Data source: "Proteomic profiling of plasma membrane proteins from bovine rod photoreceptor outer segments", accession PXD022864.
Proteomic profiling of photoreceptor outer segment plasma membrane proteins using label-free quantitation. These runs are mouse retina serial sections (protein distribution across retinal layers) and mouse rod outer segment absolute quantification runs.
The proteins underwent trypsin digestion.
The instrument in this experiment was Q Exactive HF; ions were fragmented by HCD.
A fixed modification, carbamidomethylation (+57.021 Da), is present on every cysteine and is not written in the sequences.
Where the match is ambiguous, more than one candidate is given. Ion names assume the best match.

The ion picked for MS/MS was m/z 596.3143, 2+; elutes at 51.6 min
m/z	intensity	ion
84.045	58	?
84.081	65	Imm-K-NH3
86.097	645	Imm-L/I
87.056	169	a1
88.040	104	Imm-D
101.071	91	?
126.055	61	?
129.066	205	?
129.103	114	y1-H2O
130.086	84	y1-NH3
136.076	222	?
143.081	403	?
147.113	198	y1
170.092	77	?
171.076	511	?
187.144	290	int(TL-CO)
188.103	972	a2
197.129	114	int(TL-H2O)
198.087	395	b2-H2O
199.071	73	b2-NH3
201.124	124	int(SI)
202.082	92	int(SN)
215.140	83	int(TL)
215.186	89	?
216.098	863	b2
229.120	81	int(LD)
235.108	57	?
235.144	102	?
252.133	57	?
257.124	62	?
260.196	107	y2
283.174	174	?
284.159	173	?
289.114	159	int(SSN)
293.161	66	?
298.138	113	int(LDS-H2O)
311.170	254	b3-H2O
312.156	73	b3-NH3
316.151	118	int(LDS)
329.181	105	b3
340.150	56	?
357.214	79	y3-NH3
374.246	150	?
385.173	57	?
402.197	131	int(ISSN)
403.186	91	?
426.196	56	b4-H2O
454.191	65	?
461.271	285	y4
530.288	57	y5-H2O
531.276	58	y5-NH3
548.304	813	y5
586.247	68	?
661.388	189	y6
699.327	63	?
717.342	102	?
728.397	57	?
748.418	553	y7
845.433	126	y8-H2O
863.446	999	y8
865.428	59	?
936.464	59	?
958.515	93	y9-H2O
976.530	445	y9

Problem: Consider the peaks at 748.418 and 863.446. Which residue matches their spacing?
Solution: The gap amounts to 115.028; the matching residue is aspartate (D) at residue mass 115.027.

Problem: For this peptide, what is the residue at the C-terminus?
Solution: Lysine (K).

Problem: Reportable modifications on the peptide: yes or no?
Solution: None.

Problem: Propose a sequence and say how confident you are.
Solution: NTLDSISSNIK, 0.99

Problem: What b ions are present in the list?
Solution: b2 and b3.